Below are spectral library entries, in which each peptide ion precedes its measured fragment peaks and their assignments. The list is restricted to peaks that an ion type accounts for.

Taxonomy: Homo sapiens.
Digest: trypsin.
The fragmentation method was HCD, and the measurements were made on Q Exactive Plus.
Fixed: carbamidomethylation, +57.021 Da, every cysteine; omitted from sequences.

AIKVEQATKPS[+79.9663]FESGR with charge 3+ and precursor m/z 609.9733
101.071 , 0.20 "imm. Q"
102.055 , 0.67 "imm. E"
157.133 , 0.53 "a2"
185.128 , 0.11 "b2"
319.170 , 0.15 "y3"
412.292 , 0.13 "b4"
430.172 , 0.20 "y7++"
548.596 , 0.26 "y14+++"
577.311 , 0.11 "precursor-H3PO4+++"
595.292 , 0.15 "y5"
659.823 , 0.29 "y12-H3PO4++"
664.303 , 0.12 "y6-H3PO4"
699.804 , 0.10 "y12-H2O++"
709.357 , 0.32 "y13-H3PO4++"
758.339 , 0.18 "y13++"
761.356 , 1.00 "y7-H3PO4"
773.404 , 0.36 "y14-H3PO4++"
859.334 , 0.11 "y7"
990.490 , 0.12 "y9-H3PO4"
Confidence in the match: 95%